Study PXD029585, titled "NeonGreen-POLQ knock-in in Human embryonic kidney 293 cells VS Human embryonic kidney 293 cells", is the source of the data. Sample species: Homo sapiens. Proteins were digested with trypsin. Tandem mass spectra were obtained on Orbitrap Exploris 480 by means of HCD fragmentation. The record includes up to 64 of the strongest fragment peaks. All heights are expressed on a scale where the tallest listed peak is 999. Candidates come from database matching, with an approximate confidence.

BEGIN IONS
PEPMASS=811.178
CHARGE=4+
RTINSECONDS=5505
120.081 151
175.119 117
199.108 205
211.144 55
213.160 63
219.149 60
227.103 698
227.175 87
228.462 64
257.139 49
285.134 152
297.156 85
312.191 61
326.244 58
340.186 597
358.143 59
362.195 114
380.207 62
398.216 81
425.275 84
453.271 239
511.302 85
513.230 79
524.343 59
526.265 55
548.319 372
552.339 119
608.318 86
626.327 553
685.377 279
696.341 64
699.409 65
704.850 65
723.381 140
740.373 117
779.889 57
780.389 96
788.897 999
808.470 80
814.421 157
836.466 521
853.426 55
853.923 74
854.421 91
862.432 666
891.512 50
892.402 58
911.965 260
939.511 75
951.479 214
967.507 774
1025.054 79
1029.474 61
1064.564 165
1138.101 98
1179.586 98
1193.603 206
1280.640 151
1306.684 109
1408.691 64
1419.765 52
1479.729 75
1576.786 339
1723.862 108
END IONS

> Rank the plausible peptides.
{"HFLLDPLMPELLVFPAQTDLHEHPLYR": "99%"}

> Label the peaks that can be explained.
immonium F: 120.081
y1: 175.119
int(PE-CO): 199.108
int(PL): 211.144
int(LV): 213.160
int(PE): 227.103
int(LL): 227.175
a2: 257.139
b2: 285.134
int(PAQ): 297.156
int(LLV): 326.244
int(PEL): 340.186
int(MPE): 358.143
b6 2+: 362.195
b3-H2O: 380.207
b3: 398.216
int(PELL): 453.271
b4: 511.302
int(PAQTD): 513.230
y13 3+: 526.265
y4: 548.319
int(PELLV): 552.339
y15 3+: 608.318
b5: 626.327
y5: 685.377
y11-NH3 2+: 696.341
int(PELLVF): 699.409
y11 2+: 704.850
b6: 723.381
y12 2+: 740.373
y13-H2O 2+: 779.889
y13-NH3 2+: 780.389
y13 2+: 788.897
a7: 808.470
y6: 814.421
b7: 836.466
y14-H2O 2+: 853.426
y14-NH3 2+: 853.923
y14-NH3 2+ 13C: 854.421
y14 2+: 862.432
y15 2+: 911.965
a8: 939.511
y7: 951.479
b8: 967.507
y17 2+: 1025.054
b9: 1064.564
y19 2+: 1138.101
y9: 1179.586
b10: 1193.603
y10: 1280.640
b11: 1306.684
y11: 1408.691
b12: 1419.765
y12: 1479.729
y13: 1576.786
y14: 1723.862

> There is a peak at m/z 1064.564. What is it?
Peak at m/z 1064.564, assigned b9: the first 9 residues (HFLLDPLMP), charge 1+.

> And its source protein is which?
28S rRNA (cytosine-C(5))-methyltransferase (NSUN5, Q96P11), residues 178 to 204.

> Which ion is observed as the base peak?
m/z 788.897 is due to y13 2+, that is, the last 13 residues (PAQTDLHEHPLYR), charge 2+.